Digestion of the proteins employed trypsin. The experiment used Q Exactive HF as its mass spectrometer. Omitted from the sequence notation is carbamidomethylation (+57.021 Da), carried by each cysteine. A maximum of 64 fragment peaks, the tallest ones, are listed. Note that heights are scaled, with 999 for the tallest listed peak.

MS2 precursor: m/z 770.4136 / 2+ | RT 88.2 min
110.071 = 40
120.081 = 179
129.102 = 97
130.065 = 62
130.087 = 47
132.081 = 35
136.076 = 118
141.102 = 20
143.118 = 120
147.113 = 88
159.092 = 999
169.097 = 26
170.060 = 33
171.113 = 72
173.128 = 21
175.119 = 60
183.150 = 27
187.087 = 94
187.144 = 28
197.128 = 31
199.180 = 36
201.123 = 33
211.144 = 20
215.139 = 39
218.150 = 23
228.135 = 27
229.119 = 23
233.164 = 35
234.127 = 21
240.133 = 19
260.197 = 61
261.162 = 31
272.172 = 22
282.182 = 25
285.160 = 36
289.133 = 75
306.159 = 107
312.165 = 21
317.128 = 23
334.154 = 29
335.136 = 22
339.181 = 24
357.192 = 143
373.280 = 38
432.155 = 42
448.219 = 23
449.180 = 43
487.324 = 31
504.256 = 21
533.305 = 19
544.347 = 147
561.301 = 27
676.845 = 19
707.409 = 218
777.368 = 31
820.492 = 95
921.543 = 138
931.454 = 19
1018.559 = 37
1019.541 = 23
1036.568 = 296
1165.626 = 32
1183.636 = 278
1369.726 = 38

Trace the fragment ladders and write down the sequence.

From precursor m/z 770.4136 and charge 2+, the neutral mass comes to 1538.813 Da.

y series from the C-terminal end, starting value H2O + H+ (19.018):
y1 147.113: +128.095 = K
y2 260.197: +113.084 = L/I
y3 373.280: +113.083 = L/I
y4 487.324: +114.044 = N
y5 544.347: +57.023 = G
y6 707.409: +163.062 = Y
y7 820.492: +113.083 = L/I
y8 921.543: +101.051 = T
y9 1036.568: +115.025 = D
y10 1183.636: +147.068 = F
y11 1369.726: +186.090 = W
How far from the last y ion to MH+? 170.09 = tentatively A + V, or G + L/I, order unknown

b series, read from the N-terminus, starting from a proton (1.007):
b2 171.113: +170.106 = tentatively A + V, or G + L/I, order unknown
b3 357.192: +186.079 = W
b4 504.256: +147.064 = F

Reading, N- to C-terminus: <gap 170.106>WFDTLYGNLLK (unresolved stretches are given as masses). Leu and Ile weigh the same, so both are written L.

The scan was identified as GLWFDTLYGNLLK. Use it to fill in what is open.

The gap of 170.106 is GL, calculated 170.106.
The whole peptide comes to 1538.813 Da, against 1538.813 measured.

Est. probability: 99%
Annotation: 147.113 is y1; 260.197 is y2; 373.280 is y3; 487.324 is y4; 544.347 is y5; 707.409 is y6; 820.492 is y7; 921.543 is y8; 1036.568 is y9; 1183.636 is y10; 1369.726 is y11; 171.113 is b2; 357.192 is b3; 504.256 is b4; 129.102 is y1-H2O; 130.087 is y1-NH3; 1018.559 is y9-H2O; 1019.541 is y9-NH3; 1165.626 is y10-H2O; 676.845 is y11-NH3^2; 339.181 is b3-H2O; 143.118 is a2; 187.144 is int(TL-CO); 197.128 is int(TL-H2O); 215.139 is int(TL); 228.135 is int(NL); 306.159 is int(WF-CO); 334.154 is int(WF); 335.136 is int(YGN); 448.219 is int(LYGN); 449.180 is int(WFD); 120.081 is imm. F; 136.076 is imm. Y; 159.092 is imm. W